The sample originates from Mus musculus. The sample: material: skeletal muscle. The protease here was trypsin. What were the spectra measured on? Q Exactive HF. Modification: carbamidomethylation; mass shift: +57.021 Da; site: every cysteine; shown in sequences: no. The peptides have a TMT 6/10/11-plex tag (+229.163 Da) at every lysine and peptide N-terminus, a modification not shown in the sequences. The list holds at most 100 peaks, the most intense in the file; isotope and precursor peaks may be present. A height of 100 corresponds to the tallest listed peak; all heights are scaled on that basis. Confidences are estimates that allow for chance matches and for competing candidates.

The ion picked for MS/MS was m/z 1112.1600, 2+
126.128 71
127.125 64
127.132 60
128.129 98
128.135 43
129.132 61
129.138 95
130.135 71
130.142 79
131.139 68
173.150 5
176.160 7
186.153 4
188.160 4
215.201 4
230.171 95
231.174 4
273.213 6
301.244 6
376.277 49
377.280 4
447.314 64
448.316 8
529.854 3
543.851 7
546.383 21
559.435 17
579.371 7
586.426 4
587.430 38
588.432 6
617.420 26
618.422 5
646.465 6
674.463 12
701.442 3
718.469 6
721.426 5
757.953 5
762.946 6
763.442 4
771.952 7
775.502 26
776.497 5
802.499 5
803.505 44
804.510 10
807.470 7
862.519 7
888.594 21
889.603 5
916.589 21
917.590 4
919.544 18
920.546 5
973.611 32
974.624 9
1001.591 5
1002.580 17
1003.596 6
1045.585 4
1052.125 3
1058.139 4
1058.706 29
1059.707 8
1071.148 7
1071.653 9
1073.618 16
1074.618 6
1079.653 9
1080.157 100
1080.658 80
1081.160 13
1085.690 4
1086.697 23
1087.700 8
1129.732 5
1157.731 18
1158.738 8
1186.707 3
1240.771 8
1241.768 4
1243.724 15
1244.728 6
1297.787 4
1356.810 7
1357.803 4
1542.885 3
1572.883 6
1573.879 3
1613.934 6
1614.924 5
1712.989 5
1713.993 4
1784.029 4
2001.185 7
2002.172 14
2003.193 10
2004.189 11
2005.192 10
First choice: KSEIGIAM[+15.9949]GSGTAVAK (0.99)
Molecular formula: C88[13C]12H174N21[15N]3O29S | Monoisotopic mass: 2222.2913 Da | Precursor error: +6.4 ppm | From protein: Sarcoplasmic/endoplasmic reticulum calcium ATPase 2 (Atp2a2, O55143) | Location: 712-727 | Species: Mus musculus
Ions assigned:
126.128: reporter
127.125: reporter
127.132: reporter
128.129: reporter
128.135: reporter
129.132: reporter
129.138: reporter
130.135: reporter
130.142: reporter
131.139: reporter
230.171: cleaved tag
231.174: cleaved tag+i
376.277: y1
377.280: y1+i
447.314: y2
448.316: y2+i
546.383: y3
559.435: a1
587.430: b1
588.432: b1+i
617.420: y4
618.422: y4+i
646.465: a2
674.463: b2
701.442: y5-17
718.469: y5
803.505: b3
804.510: b3+i
862.519: y7
888.594: a4
889.603: a4+i
916.589: b4
917.590: b4+i
919.544: y8
920.546: y8+i
973.611: b5
1002.580: y9-64
1058.706: a6
1059.707: a6+i
1073.618: y10-64
1074.618: y10-64+i
1080.157: parent-64^2
1080.658: parent-64^2+i
1081.160: parent-64^2+2i
1086.697: b6
1087.700: b6+i
1129.732: a7
1157.731: b7
1158.738: b7+i
1186.707: y11-64
1240.771: b8-64
1241.768: b8-64+i
1243.724: y12-64
1244.728: y12-64+i
1297.787: b9-64
1356.810: y13-64
1357.803: y13-64+i
1542.885: b12-64
1572.883: y15-64
1573.879: y15-64+i
1613.934: b13-64
1614.924: b13-64+i
1712.989: b14-64
1713.993: b14-64+i
1784.029: b15-64